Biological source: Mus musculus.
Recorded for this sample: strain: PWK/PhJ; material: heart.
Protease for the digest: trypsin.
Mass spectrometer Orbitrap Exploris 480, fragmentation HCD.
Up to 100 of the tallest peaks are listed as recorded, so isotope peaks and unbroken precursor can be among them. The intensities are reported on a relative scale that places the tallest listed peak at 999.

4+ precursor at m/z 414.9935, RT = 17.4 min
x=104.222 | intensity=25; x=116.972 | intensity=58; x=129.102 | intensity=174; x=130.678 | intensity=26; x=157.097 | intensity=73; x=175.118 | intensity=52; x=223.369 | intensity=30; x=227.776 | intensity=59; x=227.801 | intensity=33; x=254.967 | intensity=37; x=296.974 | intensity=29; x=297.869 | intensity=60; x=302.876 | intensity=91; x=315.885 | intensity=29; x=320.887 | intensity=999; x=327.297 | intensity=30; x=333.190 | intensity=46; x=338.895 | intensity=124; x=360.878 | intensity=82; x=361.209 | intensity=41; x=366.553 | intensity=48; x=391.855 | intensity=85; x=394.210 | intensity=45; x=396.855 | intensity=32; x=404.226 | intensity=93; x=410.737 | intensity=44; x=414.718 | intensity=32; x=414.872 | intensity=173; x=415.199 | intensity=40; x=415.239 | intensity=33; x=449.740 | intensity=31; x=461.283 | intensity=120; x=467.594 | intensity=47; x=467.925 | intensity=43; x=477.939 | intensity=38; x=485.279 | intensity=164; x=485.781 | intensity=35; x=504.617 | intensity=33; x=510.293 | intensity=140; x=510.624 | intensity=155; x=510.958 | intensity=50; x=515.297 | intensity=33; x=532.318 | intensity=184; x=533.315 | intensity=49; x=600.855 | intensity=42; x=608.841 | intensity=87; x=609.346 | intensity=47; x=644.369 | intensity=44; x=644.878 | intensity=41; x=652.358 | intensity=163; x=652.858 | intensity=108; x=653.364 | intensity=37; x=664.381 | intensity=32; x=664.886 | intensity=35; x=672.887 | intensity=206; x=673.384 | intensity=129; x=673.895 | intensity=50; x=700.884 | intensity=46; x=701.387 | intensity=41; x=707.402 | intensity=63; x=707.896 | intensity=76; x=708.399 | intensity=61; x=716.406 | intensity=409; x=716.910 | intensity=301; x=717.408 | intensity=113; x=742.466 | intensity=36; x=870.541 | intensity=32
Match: KPSGSSSRKPIASARK
Assignment confidence: 0.99
Elemental formula: C69H125N25O22
Precursor error: +1.1 ppm
Cleavages seen: 9 of 15
Explained peaks: {"461.283": "y4", "532.318": "y5", "742.466": "y7", "870.541": "y8", "600.855": "y11++", "644.369": "y12++", "672.887": "y13++", "716.406": "y14++", "477.939": "y14+++", "510.293": "y15+++", "157.097": "b3++", "394.210": "b8++", "129.102": "y1-H2O", "515.297": "y5-NH3", "664.381": "y13-NH3++", "707.402": "y14-H2O++", "707.896": "y14-NH3++", "449.740": "b9-NH3++", "410.737": "prec-NH3++++", "510.624": "y15+++ M+1", "510.958": "y15+++ M+2", "664.886": "y13-NH3++ M+1", "673.384": "y13++ M+1", "708.399": "y14-NH3++ M+1", "716.910": "y14++ M+1", "717.408": "y14++ M+2"}